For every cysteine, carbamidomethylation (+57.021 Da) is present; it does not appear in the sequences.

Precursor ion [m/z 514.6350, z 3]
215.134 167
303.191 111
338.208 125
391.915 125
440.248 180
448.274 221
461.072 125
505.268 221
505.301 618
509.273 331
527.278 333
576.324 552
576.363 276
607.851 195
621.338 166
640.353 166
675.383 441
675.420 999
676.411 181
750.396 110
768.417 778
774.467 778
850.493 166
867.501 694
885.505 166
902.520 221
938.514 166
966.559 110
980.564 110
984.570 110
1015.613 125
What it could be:
#1 ITNPTIQVVAGSLTK (0.99)
Mods: none
Formula: C68H120N18O22
Theoretical neutral mass: 1540.8825 Da
Intensity explained: 63%
Bonds covered: 8 of 14
Source protein: Multi-domain cystatin (D915_004028, A0A4E0RCV5)
Location: 697-711
Taxon: Fasciola hepatica
Observed mass: 1540.883 Da
Fragment matches:
448.274,y4+
505.301,y5+ +G
576.324,y6+ +A
338.208,y7++ +V
774.467,y8+ +V
902.520,y9+ +Q
1015.613,y10+ +I
215.134,b2+ +IT
527.278,b5+ +NPT
640.353,b6+ +I
768.417,b7+ +Q
867.501,b8+ +V
966.559,b9+ +V
885.505,y9-NH3+
509.273,b5-H2O+
750.396,b7-H2O+
440.248,int PTIQ

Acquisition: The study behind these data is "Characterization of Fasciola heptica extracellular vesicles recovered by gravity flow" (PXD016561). This one is from Fasciola hepatica. The study characterises the protein cargo of extracellular vesicles released in vitro by adult Fasciola hepatica and isolated by a gravity flow dialysis method, comparing it with vesicles from differential centrifugation, and tests their immunomodulatory effects on murine dendritic cells. The deposited data are a shotgun proteomics identification of the gravity-flow vesicles. Sample details: material: extracellular vesicles from excretory-secretory products; time: adult stage, 5 h culture; extract: gravity flow dialysis isolation. Proteolysis was carried out with trypsin.